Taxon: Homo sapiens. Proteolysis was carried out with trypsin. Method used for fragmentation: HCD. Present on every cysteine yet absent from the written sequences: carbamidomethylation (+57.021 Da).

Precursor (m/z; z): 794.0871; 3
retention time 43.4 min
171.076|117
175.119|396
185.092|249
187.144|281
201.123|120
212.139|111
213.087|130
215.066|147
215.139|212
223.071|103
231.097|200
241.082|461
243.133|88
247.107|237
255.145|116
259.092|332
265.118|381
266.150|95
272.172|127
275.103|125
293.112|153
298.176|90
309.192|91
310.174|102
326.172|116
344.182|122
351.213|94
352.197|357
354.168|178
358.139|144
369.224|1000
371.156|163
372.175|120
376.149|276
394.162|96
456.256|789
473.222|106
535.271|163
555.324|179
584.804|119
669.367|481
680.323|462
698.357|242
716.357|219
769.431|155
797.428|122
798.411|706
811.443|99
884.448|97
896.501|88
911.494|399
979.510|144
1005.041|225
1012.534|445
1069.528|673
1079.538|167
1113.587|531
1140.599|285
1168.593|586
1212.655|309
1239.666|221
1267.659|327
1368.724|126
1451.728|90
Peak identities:
- y3, 369.224
- y4, 456.256
- y7, 798.411
- b10, 1069.528
- b11, 1168.593
- y10, 1113.587
- y6, 669.367
- b2-H2O, 241.082
- y9, 1012.534
- y8, 911.494
- y1, 175.119
- y3-NH3, 352.197
- b2, 259.092
- b12, 1267.659
- y11, 1212.655
- a11, 1140.599
- TL-CO internal, 187.144
- SP internal, 185.092
- y19^2+, 1005.041
- a12, 1239.666
- b6, 716.357
- TL internal, 215.139
- a2, 231.097
- y5, 555.324
- b3-H2O, 354.168
- b10^2+, 535.271
- y2, 272.172
- a3, 344.182
- VT internal, 201.123
- b3, 372.175
- b11^2+, 584.804
- y2-NH3, 255.145
- b4, 473.222
- b8, 884.448
- y3-H2O, 351.213
- LE internal, 243.133
Ranking:
1) [Acetyl]-DTLTSRPAQGVVTTLENVSPPR - confident
Modified residues: acetylation on the N-terminus; Chemical formula: C101H170N30O36; Monoisotopic mass: 2379.2394 Da; Precursor mass error: +0.0 ppm; Explained intensity: 72%; Bond coverage: 17 of 21; Observed mass: 2379.239 Da; Stretches of unproven order: D1-T2, S5-R6, P7-A8, Q9-G10